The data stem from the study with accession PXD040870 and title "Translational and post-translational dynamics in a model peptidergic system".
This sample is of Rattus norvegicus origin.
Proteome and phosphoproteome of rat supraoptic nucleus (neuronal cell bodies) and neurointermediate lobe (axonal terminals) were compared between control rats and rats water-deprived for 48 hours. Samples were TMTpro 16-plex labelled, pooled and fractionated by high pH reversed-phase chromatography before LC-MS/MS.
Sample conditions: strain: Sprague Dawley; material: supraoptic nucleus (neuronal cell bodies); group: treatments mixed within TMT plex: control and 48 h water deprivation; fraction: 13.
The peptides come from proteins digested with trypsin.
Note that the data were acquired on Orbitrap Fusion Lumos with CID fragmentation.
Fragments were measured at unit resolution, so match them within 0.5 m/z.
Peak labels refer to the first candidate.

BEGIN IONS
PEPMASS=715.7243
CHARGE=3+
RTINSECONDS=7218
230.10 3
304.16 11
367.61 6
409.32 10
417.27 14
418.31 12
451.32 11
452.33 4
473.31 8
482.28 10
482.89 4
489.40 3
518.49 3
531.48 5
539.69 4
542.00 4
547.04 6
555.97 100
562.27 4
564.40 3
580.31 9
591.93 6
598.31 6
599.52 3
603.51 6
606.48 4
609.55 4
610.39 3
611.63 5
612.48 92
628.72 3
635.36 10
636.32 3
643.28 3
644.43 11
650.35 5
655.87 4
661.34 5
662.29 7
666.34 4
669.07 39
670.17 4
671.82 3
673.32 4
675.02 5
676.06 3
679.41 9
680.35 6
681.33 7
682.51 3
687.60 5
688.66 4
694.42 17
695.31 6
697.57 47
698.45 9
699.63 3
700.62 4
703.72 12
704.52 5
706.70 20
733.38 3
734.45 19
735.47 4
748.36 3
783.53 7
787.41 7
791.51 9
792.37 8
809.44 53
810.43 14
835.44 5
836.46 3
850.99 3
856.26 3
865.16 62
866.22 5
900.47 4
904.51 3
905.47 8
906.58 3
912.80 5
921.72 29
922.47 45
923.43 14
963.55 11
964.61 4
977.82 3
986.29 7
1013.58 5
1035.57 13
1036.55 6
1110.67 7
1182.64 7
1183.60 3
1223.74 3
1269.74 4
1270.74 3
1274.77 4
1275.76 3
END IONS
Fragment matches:
304.16	y2
417.27	y3
482.28	b6^2+
555.97	b7^2+
562.27	y4-H2O
580.31	y4
591.93	y9^2+
612.48	b8^2+
635.36	b3
636.32	b3 isotope
655.87	y10^2+
669.07	b9^2+
694.42	y5
695.31	y5 isotope
697.57	y11-H2O^2+
706.70	y11^2+
734.45	b4
735.47	b4 isotope
809.44	y6
810.43	y6 isotope
835.44	b5
836.46	b5 isotope
865.16	b12^2+
921.72	b13^2+
922.47	y7
923.43	y7 isotope
963.55	b6
964.61	b6 isotope
1035.57	y8
1036.55	y8 isotope
1110.67	b7
1182.64	y9
1183.60	y9 isotope
1223.74	b8
Top hit: [TMTpro]-TTQVTQFILDNYIER
Confidence in the match: near certain, 99%
Modified residues: a TMTpro tag on the N-terminus; Calculated monoisotopic mass: 2144.1438 Da; Precursor mass error: +3.4 ppm; Matched intensity: 67%; Cleavages seen: 11 of 14; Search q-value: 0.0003; Source protein: ATP-dependent DNA/RNA helicase DHX36 (Dhx36, D4A2Z8); Residues: 229-243; Species: Rattus norvegicus; Observed mass: 2144.151 Da; Residues the ladder does not order: T1-Q3, E14-R15